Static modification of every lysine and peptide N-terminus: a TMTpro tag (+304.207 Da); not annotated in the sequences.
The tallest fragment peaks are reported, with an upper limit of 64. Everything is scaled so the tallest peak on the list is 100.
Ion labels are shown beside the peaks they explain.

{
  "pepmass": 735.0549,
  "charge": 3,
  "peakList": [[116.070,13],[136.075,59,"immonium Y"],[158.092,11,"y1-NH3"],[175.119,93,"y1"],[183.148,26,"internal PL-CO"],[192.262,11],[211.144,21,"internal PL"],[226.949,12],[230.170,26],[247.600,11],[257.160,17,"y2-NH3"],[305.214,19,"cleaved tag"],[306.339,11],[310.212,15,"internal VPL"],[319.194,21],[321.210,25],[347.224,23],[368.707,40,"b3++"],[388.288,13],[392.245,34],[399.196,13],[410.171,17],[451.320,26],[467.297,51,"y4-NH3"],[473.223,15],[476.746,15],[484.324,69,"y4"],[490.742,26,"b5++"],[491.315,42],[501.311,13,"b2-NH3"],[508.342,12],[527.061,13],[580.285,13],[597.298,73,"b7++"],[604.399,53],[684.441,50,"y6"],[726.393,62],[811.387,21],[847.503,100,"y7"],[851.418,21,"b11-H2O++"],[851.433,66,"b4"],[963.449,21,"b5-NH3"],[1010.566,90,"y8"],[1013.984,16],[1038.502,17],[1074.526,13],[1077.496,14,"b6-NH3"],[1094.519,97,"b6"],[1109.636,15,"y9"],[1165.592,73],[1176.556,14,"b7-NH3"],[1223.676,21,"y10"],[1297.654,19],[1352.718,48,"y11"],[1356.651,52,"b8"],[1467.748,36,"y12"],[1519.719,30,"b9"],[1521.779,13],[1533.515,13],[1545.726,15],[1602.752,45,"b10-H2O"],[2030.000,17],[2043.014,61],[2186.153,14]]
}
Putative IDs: {"RGW[Dioxidation]DENVYYTVPLVR": 0.90}
Modifications: dioxidation on W3; Molecular formula: C94[13C]7H152N24[15N]2O29; Backbone bonds with an ion: 9 of 14; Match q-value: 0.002; From protein: Protein NipSnap homolog 1 (Nipsnap1, O55125); Species: Mus musculus; Order not shown by the fragments: R1-W3, T10-V11, P12-V14

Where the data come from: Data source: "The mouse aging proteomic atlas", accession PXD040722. Derived from Mus musculus. Recorded for this sample: strain: C57BL/6J; genotype: wild type; mixed in run: ages 6, 15, 24 and 30 months. Proteins were cut into peptides with trypsin. The instrument was Orbitrap Fusion Lumos.